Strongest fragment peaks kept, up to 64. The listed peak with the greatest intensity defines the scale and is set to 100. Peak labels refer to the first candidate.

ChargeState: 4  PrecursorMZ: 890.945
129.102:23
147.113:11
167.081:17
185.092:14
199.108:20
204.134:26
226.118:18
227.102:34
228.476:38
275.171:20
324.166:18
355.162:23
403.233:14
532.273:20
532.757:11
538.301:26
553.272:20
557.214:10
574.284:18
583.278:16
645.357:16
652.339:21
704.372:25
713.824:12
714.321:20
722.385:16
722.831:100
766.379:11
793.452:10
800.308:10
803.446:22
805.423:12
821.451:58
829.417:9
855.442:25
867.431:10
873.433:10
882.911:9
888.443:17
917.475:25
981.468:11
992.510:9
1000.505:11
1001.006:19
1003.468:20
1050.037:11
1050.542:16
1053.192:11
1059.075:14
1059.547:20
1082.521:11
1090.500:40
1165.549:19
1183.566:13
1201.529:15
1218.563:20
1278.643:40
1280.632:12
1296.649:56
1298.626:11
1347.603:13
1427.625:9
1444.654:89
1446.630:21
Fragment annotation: 147.113: y1, 204.134: y2, 275.171: y3, 403.233: y4, 532.273: y5, 645.357: y6, 888.443: y8, 1003.468: y9, 1090.500: y10, 1218.563: y11, 1347.603: y12, 1444.654: y13, 722.831: y13^2+, 324.166: b3, 553.272: b5, 652.339: b6, 766.379: b7, 867.431: b8, 981.468: b9, 1082.521: b10, 1183.566: b11, 1296.649: b12, 917.475: b17^2+, 129.102: y1-18, 1201.529: y11-17, 1427.625: y13-17, 713.824: y13-18^2+, 714.321: y13-17^2+, 532.757: b10-18^2+, 1165.549: b11-18, 583.278: b11-18^2+, 1278.643: b12-18, 1000.505: b19-18^2+, 1001.006: b19-17^2+, 1050.037: b20-18^2+, 1050.542: b20-17^2+, 167.081: internal SP-18, 185.092: internal SP, 199.108: internal PE-28, 226.118: internal PQ, 227.102: internal PE, 355.162: internal PEQ, 538.301: internal PKSPQ
Top hit: SVHTQVNTNTTLPKSPQPSVPEQSDNELEQAGK 0.99
Modifications: none; Theoretical neutral mass: 3559.7390 Da; Cleavages seen: 22 of 32; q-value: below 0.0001; Source protein: N-acetyltransferase ESCO1 (ESCO1, Q5FWF5); Protein positions: 265-297; Species: Homo sapiens

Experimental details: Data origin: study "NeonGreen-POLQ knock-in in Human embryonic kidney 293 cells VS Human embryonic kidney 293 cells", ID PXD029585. Sampled organism(s): Homo sapiens. Experimental condition: strain: HEK-293T; material: nuclear extract; extract: mNeonGreen-Trap immunoprecipitation. Protease for the digest: trypsin. MS/MS on Orbitrap Exploris 480, fragmentation by HCD.